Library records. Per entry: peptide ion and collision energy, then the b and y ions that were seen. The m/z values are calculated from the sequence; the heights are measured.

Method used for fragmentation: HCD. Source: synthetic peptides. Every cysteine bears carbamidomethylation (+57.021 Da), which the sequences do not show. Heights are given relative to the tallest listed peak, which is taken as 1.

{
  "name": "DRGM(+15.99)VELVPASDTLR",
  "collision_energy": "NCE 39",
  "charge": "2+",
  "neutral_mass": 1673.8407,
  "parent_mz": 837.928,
  "peakList": [[175.119, 0.74, "y1"], [272.135, 0.21, "b2"], [288.203, 0.08, "y2"], [329.157, 0.03, "b3"], [389.251, 1.00, "y3"], [504.278, 0.03, "y4"], [586.292, 0.03, "b11^2"], [662.347, 0.03, "y6"], [759.400, 0.95, "y7"], [780.414, 0.03, "y14^2"], [858.468, 0.26, "y8"], [916.456, 0.15, "b8"], [971.552, 0.31, "y9"], [1100.595, 0.28, "y10"], [1199.663, 0.15, "y11"], [1286.604, 0.05, "b12"]]
}

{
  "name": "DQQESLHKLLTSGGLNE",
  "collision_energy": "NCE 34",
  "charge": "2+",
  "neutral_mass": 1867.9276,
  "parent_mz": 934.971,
  "peakList": [[148.060, 0.20, "y1"], [244.093, 1.00, "b2"], [262.103, 0.70, "y2"], [372.151, 0.36, "b3"], [375.187, 0.05, "y3"], [489.230, 0.05, "y5"], [501.194, 0.25, "b4"], [540.278, 0.06, "b9^2"], [576.262, 0.08, "y6"], [588.226, 0.06, "b5"], [647.344, 0.04, "b11^2"], [701.310, 0.07, "b6"], [747.881, 0.12, "b14^2"], [813.428, 0.06, "y15^2"], [838.369, 0.30, "b7"], [861.444, 0.09, "b16^2"], [966.464, 0.35, "b8"], [1031.573, 0.09, "y10"], [1079.548, 0.34, "b9"], [1168.632, 0.14, "y11"], [1192.632, 0.24, "b10"], [1293.680, 0.06, "b11"], [1368.748, 0.04, "y13"]]
}

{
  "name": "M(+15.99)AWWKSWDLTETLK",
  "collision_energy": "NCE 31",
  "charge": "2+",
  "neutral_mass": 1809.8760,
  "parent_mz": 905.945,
  "peakList": [[147.113, 0.26, "y1"], [219.080, 0.41, "b2"], [260.197, 0.19, "y2"], [361.245, 0.26, "y3"], [405.159, 1.00, "b3"], [490.287, 0.15, "y4"], [554.239, 0.04, "b8^2"], [591.238, 0.13, "b4"], [591.335, 0.16, "y5"], [661.305, 0.04, "b10^2"], [703.869, 0.11, "y11^2"], [704.419, 0.29, "y6"], [796.909, 0.16, "y12^2"], [806.365, 0.04, "b6"], [819.446, 0.15, "y7"], [832.428, 0.05, "y13^2"], [1005.525, 0.19, "y8"], [1092.557, 0.89, "y9"], [1107.472, 0.04, "b8"], [1220.652, 0.50, "y10"], [1406.731, 0.30, "y11"]]
}

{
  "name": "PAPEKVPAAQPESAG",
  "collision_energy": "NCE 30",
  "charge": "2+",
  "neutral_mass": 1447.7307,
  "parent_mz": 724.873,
  "peakList": [[147.076, 0.03, "y2"], [169.097, 0.32, "b2"], [234.108, 0.09, "y3"], [363.151, 0.02, "y4"], [395.193, 0.05, "b4"], [460.204, 1.00, "y5"], [495.274, 0.08, "b10^2"], [523.287, 0.11, "b5"], [588.262, 0.06, "y6"], [608.322, 0.10, "b12^2"], [622.356, 0.37, "b6"], [640.828, 0.33, "y13^2"], [651.838, 0.07, "b13^2"], [676.346, 0.03, "y14^2"], [687.357, 0.03, "b14^2"], [790.446, 0.03, "b8"], [827.389, 0.32, "y9"], [861.483, 0.10, "b9"], [926.458, 0.04, "y10"], [989.541, 0.60, "b10"], [1054.553, 0.02, "y11"], [1215.637, 0.03, "b12"], [1280.648, 0.19, "y13"], [1351.685, 0.02, "y14"]]
}

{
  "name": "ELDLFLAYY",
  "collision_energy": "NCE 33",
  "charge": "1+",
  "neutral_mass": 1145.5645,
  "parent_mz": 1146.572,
  "peakList": [[182.081, 0.03, "y1"], [243.134, 0.21, "b2"], [345.145, 0.19, "y2"], [358.161, 1.00, "b3"], [471.245, 0.47, "b4"], [618.313, 0.47, "b5"], [731.397, 0.10, "b6"], [802.435, 0.05, "b7"]]
}

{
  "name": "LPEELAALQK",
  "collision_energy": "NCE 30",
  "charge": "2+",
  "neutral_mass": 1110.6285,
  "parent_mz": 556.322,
  "peakList": [[147.113, 0.05, "y1"], [211.144, 0.07, "b2"], [275.171, 0.04, "y2"], [340.187, 0.02, "b3"], [388.255, 0.03, "y3"], [459.293, 0.06, "y4"], [469.229, 0.07, "b4"], [499.779, 1.00, "y9^2"], [530.330, 0.10, "y5"], [582.313, 0.02, "b5"], [643.414, 0.07, "y6"], [653.350, 0.02, "b6"], [724.388, 0.06, "b7"], [772.456, 0.15, "y7"], [901.499, 0.18, "y8"], [998.552, 0.08, "y9"]]
}

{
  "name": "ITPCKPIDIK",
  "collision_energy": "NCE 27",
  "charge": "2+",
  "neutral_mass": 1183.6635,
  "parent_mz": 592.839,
  "peakList": [[147.113, 0.04, "y1"], [215.139, 0.13, "b2"], [260.197, 0.18, "y2"], [437.247, 0.02, "y7^2"], [485.773, 1.00, "y8^2"], [536.297, 0.13, "y9^2"], [585.361, 0.06, "y5"], [713.456, 0.03, "y6"], [873.486, 0.03, "y7"], [925.481, 0.08, "b8"], [970.539, 0.34, "y8"]]
}

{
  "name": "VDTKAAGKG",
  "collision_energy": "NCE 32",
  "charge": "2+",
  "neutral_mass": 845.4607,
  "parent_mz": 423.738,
  "peakList": [[204.134, 0.30, "y2"], [215.103, 0.23, "b2"], [261.156, 0.34, "y3"], [266.166, 0.11, "y6^2"], [316.150, 0.10, "b3"], [316.690, 0.16, "y7^2"], [332.193, 0.55, "y4"], [374.203, 0.17, "y8^2"], [403.230, 1.00, "y5"], [515.282, 0.12, "b5"], [531.325, 0.60, "y6"], [586.320, 0.08, "b6"], [632.373, 0.26, "y7"], [643.341, 0.08, "b7"], [747.400, 0.29, "y8"]]
}